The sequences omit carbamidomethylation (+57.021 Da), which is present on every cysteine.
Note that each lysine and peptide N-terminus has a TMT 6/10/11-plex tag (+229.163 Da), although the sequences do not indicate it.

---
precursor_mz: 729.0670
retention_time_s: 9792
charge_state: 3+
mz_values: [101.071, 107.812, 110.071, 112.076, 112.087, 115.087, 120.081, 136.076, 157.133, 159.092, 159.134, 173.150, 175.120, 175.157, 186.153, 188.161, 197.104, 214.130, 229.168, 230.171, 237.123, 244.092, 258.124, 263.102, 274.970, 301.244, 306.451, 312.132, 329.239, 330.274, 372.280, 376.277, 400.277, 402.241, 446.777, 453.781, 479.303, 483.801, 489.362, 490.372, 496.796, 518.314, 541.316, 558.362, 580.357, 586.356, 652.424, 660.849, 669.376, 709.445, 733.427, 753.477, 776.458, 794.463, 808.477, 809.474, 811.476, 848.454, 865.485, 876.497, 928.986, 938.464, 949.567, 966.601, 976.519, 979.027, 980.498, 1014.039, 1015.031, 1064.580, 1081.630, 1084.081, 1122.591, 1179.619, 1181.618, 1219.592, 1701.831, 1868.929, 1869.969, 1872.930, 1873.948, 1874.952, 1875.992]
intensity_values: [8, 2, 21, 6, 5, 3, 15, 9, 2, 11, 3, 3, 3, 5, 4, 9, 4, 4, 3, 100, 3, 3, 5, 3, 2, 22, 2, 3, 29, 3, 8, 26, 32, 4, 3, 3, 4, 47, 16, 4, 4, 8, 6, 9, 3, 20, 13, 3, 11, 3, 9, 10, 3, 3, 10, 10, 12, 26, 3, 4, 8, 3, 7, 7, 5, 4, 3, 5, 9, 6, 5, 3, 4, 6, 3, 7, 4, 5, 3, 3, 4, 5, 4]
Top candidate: VAWFDQQN[Deamidated]GRTYLK
Est. probability: 0.99
Modified residues: deamidation on N8
Formula: C95[13C]8H155N23[15N]2O27
Matched intensity: 68%
Bonds covered: 12 of 13
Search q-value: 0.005
Protein: H1.10 linker histone (H1f10, A0A991ENW0)
Position in protein: 127-140
Neutral mass: 2184.179 Da
Order taken from the database: G9-R10
Matched peaks: 230.171 (whole tag) | 483.801 (y6++) | 400.277 (b2) | 329.239 (b1) | 376.277 (y1) | 848.454 (b5) | 301.244 (a1) | 586.356 (b3) | 489.362 (y2) | 120.081 (imm(F)) | 652.424 (y3) | 159.092 (imm(W)) | 669.376 (y9++) | 753.477 (y4) | 558.362 (a3) | 733.427 (b4) | 136.076 (imm(Y)) | 101.071 (imm(Q)) | 372.280 (a2) | 928.986 (y13++) | 966.601 (y6) | 949.567 (y6-NH3) | 1219.592 (b8) | 541.316 (y7++) | 1064.580 (y7-NH3) | 976.519 (b6) | 112.087 (imm(R-NH3)) | 258.124 (int(AW)) | 1081.630 (y7) | 214.130 (int(GR)) | 244.092 (int(DQ)) | 263.102 (int(FD)) | 446.777 (y5-NH3++)

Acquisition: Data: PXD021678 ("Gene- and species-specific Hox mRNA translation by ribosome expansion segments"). The biological material was derived from Mus musculus. Experimental condition: strain: C3H/10T1/2; material: cell lysate; extract: 4xS1m aptamer RNA pulldown, RNase A eluate. Peptides were generated by digestion with trypsin. How were the spectra acquired? On LTQ Orbitrap Elite, using HCD.